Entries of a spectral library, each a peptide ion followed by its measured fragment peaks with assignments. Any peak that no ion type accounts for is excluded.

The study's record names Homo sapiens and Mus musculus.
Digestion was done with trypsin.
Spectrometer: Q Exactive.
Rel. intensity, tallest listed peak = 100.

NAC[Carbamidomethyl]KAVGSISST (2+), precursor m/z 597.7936
84.081	16	imm(K-NH3)
86.097	100	imm(L/I)
87.056	6	a1
102.055	7	y1-H2O
120.065	39	y1
133.043	25	imm(C(cam))
147.076	11	int. SS-CO
157.060	7	int. SS-H2O
158.092	37	a2
173.128	6	int. SI-CO
175.071	27	int. SS
186.087	22	b2
189.087	35	y2-H2O
201.123	11	int. SI
207.097	45	y2
276.119	13	y3-H2O
289.131	6	int. C[Carbamidomethyl]K
294.129	14	y3
345.176	9	int. GSIS
346.117	19	b3
360.167	5	int. AC[Carbamidomethyl]K
385.688	14	b8-H2O++
394.688	10	b8++
407.210	3	y4
442.224	4	b9-H2O++
459.239	6	int. C[Carbamidomethyl]KAV
474.210	6	b4
485.741	8	b10-H2O++
486.235	6	b10-NH3++
494.749	9	b10++
527.235	5	b5-H2O
533.258	4	y6-H2O
545.248	15	b5
644.315	22	b6
684.304	3	b7-NH3
701.337	10	b7
770.363	19	b8-H2O
788.371	32	b8
873.456	6	a9
883.438	10	b9-H2O
884.427	4	b9-NH3
901.455	12	b9
970.466	6	b10-H2O
971.456	5	b10-NH3
988.475	7	b10
1009.490	12	y10
Confidence: 0.99

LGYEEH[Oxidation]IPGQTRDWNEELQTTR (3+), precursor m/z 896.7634
334.176	7	b3
435.222	4	a4
463.218	5	b4
575.209	5	int. YEEH[Oxidation]
618.353	5	y5
724.357	4	y11++
745.312	18	b6
747.396	5	y6
774.866	8	y12++
775.364	9	y12++ isotope
830.396	4	y13-NH3++
840.054	12	y20+++
858.386	10	b7
859.403	8	y7-NH3
867.411	8	y14++
867.914	13	y14++ isotope
890.758	4	precursor-H2O+++
907.422	12	y15-NH3++
915.938	100	y15++
972.474	19	y16++
990.478	4	y8
1040.498	16	y17-NH3++
1049.005	18	y17++
1049.508	26	y17++ isotope
1104.521	4	y18-H2O++
1105.018	7	y18-NH3++
1113.529	35	y18++
1169.037	6	y19-H2O++
1169.547	13	y19-NH3++
1176.556	7	y9
1178.051	33	y19++
1259.579	5	y20++
1288.100	12	y21++
Confidence: 0.90